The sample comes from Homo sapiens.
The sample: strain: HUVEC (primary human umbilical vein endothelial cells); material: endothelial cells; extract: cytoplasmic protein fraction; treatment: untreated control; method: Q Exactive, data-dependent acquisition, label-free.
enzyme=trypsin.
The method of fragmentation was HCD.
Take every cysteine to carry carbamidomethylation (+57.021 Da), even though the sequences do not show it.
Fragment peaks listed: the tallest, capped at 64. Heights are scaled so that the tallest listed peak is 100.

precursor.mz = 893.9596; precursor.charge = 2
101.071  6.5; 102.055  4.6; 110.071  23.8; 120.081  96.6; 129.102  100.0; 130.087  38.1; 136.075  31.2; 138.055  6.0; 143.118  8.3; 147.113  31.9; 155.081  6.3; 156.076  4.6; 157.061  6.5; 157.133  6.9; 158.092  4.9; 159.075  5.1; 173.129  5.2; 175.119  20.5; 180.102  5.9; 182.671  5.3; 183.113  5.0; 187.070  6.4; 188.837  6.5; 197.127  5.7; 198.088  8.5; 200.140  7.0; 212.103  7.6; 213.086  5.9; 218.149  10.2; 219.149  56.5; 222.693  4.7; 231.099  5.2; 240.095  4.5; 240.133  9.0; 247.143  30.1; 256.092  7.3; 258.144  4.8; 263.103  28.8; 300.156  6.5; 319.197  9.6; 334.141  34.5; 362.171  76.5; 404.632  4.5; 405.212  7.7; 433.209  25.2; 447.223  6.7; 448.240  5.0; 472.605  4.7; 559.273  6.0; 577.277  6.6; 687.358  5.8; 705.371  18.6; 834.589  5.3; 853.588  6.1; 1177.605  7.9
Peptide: VFDAIM(+15.99)NFKKEETAK, 99%
Molecular formula: C80H127N19O25S
Precursor mass error: +4.2 ppm
Share of listed intensity explained: 75%
Cleavages seen: 9 of 14
From protein: Elongation factor 2 (EEF2, P13639)
Protein positions: 300-314
Organism: Homo sapiens
Neutral mass: 1785.905 Da
Peak labels:
y1: 147.113
y2: 218.149
y3: 319.197
y4: 448.240
y5: 577.277
y6: 705.371
b2: 247.143
b3: 362.171
b4: 433.209
y1-H2O: 129.102
y1-NH3: 130.087
y2-H2O: 200.140
y5-H2O: 559.273
y6-H2O: 687.358
a2: 219.149
a4: 405.212
int. DA-CO: 159.075
int. DA: 187.070
int. ET-H2O: 213.086
int. ET: 231.099
int. KE-H2O: 240.133
int. KE: 258.144
int. FD: 263.103
int. DAI: 300.156
int. FDA: 334.141
int. FDAI: 447.223
imm E: 102.055
imm F: 120.081